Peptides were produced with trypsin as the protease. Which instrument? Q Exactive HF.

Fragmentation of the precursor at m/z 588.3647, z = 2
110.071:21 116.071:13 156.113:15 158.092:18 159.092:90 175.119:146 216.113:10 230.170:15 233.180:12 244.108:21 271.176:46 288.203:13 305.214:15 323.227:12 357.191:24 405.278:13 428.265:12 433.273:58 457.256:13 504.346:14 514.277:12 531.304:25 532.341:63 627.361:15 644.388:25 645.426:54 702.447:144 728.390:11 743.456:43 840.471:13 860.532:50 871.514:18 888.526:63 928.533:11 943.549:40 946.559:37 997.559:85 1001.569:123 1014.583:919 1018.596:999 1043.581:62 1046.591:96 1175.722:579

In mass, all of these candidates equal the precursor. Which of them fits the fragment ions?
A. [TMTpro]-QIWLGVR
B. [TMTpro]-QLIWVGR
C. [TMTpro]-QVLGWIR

C, that is, [TMTpro]-QVLGWIR.

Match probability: 0.99
Fragment ions:
  1175.722 precursor
  175.119 y1
  702.447 b4
  159.092 Imm-W
  532.341 b2
  888.526 b5
  433.273 b1
  645.426 b3
  860.532 a5
  271.176 y2-NH3
  743.456 y6
  644.388 y5
  531.304 y4
  357.191 internal LGW
  158.092 y1-NH3
  305.214 tag ion
  627.361 y5-NH3
  504.346 a2
  288.203 y2
  457.256 y3-NH3
  405.278 a1
  514.277 y4-NH3